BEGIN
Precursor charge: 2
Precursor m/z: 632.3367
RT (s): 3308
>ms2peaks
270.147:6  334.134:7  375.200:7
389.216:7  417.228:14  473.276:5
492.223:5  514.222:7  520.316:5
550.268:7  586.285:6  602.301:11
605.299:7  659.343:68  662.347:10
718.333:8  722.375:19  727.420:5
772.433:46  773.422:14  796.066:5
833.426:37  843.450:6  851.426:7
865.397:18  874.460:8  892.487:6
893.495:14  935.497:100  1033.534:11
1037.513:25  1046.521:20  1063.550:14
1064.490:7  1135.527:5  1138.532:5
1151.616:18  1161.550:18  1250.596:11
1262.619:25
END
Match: LSQYLGNIAER
How sure: 99%
Modifications: none
Elemental formula: C55H90N16O18
Mass error: -2.4 ppm
Bonds covered: 6 of 10
Source protein: Collagen alpha-5(VI) chain (COL6A5, A8TX70)
Residues: 1374-1384
Measured neutral mass: 1262.659 Da
Stretches of unproven order: L1-S2, N7-I8, A9-R11
Annotated peaks: y3 375.200; y6 659.343; y7 772.433; y8 935.497; y9 1063.550; b6 662.347; y9-NH3 1046.521

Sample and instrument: Source organism: Homo sapiens. Sample conditions: material: esophageal biopsy. The peptides result from digestion with trypsin. The measurements were made on timsTOF Pro 2.